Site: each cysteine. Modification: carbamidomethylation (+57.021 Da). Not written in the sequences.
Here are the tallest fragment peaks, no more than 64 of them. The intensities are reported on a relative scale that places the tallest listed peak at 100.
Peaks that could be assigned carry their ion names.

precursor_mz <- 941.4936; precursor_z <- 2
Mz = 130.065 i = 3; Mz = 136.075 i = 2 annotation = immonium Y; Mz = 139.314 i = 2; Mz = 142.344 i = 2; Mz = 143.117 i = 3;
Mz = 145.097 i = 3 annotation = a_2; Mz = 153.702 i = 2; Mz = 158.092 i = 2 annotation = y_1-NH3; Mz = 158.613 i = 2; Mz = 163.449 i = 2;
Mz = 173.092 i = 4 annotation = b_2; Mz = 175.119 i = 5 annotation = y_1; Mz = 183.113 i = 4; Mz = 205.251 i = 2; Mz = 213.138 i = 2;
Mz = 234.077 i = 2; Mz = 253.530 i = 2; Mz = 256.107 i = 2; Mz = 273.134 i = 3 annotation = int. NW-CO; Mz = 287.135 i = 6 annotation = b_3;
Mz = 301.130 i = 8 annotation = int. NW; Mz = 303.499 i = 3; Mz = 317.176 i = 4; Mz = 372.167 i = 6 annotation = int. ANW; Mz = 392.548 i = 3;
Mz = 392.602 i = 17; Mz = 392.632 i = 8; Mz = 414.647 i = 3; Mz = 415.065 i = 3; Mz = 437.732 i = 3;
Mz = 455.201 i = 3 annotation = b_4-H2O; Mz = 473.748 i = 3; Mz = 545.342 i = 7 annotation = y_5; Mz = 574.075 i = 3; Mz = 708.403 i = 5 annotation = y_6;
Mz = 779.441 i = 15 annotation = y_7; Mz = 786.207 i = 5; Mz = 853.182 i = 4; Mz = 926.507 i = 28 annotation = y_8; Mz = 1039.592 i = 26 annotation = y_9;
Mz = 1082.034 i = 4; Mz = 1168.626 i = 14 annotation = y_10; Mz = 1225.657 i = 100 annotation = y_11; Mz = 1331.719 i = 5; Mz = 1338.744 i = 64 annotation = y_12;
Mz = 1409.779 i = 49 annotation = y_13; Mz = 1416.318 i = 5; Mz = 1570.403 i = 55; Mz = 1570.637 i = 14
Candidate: TANWALGELFAYGSLLR [99%]
Modified residues: none; Matched intensity: 67%; Bond coverage: 12 of 16; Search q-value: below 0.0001; Species: Schistosoma mansoni

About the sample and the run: Sampled organism(s): Schistosoma mansoni. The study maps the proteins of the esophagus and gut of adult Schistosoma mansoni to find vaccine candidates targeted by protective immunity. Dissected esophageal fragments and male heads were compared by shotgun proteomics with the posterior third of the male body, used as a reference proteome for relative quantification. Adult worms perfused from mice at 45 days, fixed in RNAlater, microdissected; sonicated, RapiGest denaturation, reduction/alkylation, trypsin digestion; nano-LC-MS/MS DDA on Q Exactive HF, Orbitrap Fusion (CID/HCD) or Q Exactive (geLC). Proteolysis: trypsin.